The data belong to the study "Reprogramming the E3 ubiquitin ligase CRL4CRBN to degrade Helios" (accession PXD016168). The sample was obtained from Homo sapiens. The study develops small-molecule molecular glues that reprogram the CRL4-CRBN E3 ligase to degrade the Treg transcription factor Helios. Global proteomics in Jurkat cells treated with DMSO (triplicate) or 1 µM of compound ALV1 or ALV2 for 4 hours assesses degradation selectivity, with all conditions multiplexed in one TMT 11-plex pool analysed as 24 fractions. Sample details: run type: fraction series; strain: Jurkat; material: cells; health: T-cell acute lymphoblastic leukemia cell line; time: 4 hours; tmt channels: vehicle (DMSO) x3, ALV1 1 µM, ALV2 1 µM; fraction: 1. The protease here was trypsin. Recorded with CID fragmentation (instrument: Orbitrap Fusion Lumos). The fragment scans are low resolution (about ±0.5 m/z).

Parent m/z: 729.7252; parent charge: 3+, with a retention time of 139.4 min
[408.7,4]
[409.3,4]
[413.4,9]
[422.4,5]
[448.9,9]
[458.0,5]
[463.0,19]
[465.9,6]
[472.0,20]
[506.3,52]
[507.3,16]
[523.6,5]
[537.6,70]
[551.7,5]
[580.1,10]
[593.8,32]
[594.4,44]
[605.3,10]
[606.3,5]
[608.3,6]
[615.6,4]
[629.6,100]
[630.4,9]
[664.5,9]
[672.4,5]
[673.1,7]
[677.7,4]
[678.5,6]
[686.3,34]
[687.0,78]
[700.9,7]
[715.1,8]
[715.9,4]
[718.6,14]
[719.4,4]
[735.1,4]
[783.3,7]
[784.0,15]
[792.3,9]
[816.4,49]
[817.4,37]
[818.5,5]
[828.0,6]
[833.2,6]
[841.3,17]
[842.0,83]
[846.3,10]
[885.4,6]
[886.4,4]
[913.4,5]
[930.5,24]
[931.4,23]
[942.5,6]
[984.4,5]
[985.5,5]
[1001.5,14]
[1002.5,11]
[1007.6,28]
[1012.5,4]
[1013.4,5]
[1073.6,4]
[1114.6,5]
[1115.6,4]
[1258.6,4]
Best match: [+229.1629]-FHLESVMIANPNVPAYR
Chance of being right: 0.99
Next best: n/a
Mass error: +1.3 ppm; Bond coverage: 10 of 16; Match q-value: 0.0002; Source protein: 2-(3-amino-3-carboxypropyl)histidine synthase subunit 1 (DPH1, Q9BZG8); Position in protein: 234-250; Species: Homo sapiens; Residues whose order the peaks leave open: F1-S5, A15-R17
Identified fragments:
* 408.7 = y7^2
* 409.3 = y3
* 413.4 = b5-H2O^2
* 422.4 = b5^2
* 465.9 = y8^2
* 472.0 = b6^2
* 506.3 = y4
* 507.3 = y4 13C
* 537.6 = b7^2
* 593.8 = b8^2
* 605.3 = y5
* 606.3 = y5 13C
* 629.6 = b9^2
* 673.1 = y12^2
* 686.3 = b10^2
* 735.1 = b11^2
* 792.3 = b12^2
* 816.4 = y7
* 841.3 = b13^2
* 913.4 = y8-NH3
* 930.5 = y8
* 942.5 = b6
* 1001.5 = y9
* 1002.5 = y9 13C
* 1073.6 = b7
* 1114.6 = y10
* 1115.6 = y10 13C